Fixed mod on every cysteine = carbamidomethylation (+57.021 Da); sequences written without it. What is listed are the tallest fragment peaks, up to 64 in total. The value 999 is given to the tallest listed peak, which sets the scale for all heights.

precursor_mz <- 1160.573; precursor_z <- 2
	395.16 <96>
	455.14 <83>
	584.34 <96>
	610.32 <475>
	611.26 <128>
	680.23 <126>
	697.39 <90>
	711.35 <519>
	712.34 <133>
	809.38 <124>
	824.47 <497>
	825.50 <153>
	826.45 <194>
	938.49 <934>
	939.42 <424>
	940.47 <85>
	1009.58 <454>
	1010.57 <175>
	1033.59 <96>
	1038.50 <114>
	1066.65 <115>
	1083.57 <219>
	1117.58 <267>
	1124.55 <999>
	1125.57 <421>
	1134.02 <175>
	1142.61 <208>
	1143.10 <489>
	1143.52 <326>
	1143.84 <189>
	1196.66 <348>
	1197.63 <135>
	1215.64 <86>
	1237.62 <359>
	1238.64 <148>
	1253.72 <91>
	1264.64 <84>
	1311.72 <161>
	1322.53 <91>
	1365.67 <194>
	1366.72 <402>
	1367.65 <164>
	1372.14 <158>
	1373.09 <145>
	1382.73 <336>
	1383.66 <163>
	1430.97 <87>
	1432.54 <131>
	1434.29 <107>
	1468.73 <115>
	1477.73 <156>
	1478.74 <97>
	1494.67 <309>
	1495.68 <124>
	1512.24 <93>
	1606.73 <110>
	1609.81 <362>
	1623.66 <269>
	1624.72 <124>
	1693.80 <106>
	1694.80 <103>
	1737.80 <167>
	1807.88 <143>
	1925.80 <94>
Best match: NLDVAALEQEIDANLTSQGYR
Probability correct: 0.99
Alternative assignments: nothing close
Modified residues: none; Molecular formula: C98H158N28O37; Calculated monoisotopic mass: 2319.1343 Da; Bonds covered: 13 of 20; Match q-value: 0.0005; Protein match: Conjugal transfer protein TraT (BAE27_11860, A0A1E7YWM8); Residues: 72-92; Measured neutral mass: 2319.131 Da; Stretches of unproven order: N1-A5, S17-Q18, G19-R21
Matched peaks: 395.16 is y3, 584.34 is b6, 610.32 is y5, 611.26 is y5 isotope, 680.23 is b7-NH3, 697.39 is b7, 711.35 is y6, 712.34 is y6 isotope, 809.38 is b8-NH3, 824.47 is y7, 825.50 is y7 isotope, 826.45 is b8, 938.49 is y8, 939.42 is y8 isotope, 1009.58 is y9, 1010.57 is y9 isotope, 1083.57 is b10, 1124.55 is y10, 1125.57 is y10 isotope, 1196.66 is b11, 1197.63 is b11 isotope, 1237.62 is y11, 1238.64 is y11 isotope, 1311.72 is b12, 1365.67 is b13-NH3, 1366.72 is y12, 1367.65 is y12 isotope, 1382.73 is b13, 1383.66 is b13 isotope, 1468.73 is a14, 1477.73 is y13-NH3, 1494.67 is y13, 1495.68 is y13 isotope, 1606.73 is y14-NH3, 1609.81 is b15, 1623.66 is y14, 1624.72 is y14 isotope, 1693.80 is b16-NH3, 1694.80 is b16-NH3 isotope, 1807.88 is y16

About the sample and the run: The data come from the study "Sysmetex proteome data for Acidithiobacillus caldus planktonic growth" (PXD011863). The sample originates from Acidithiobacillus caldus. Sample details: material: planktonic cells. enzyme=trypsin. The instrument used was LTQ Orbitrap Elite. Fragments were measured at unit resolution, so match them within 0.5 m/z.